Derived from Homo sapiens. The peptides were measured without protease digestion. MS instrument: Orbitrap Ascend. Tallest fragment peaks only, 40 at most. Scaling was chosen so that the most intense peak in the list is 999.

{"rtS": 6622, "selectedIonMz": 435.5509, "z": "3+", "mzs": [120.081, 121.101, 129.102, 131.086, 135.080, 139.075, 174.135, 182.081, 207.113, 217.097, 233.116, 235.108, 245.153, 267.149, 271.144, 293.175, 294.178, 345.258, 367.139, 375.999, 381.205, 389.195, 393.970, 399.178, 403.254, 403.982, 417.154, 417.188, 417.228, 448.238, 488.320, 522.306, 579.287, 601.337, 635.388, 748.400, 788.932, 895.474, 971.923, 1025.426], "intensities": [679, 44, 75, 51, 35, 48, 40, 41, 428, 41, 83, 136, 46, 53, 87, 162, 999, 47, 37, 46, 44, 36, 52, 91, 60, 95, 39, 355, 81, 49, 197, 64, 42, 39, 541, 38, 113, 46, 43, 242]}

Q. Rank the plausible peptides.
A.
- FFDFFKYKY	99%

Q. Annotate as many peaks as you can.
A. imm(F) = 120.081; a2+ = 267.149; y6++ = 448.238; y6+ = 895.474; y8++ = 579.287; y1+ = 182.081; y4+ = 601.337; y5+ = 748.400

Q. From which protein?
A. Protein O-glucosyltransferase 3 (POGLUT3, Q7Z4H8), residues 361 to 369.

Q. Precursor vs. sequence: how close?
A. Taking 435.5499 as the calculated m/z, the error equals +2.4 ppm.

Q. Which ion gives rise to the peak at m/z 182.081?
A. m/z 182.081 is labelled y1+, which refers to the last residue (Y), charge 1+.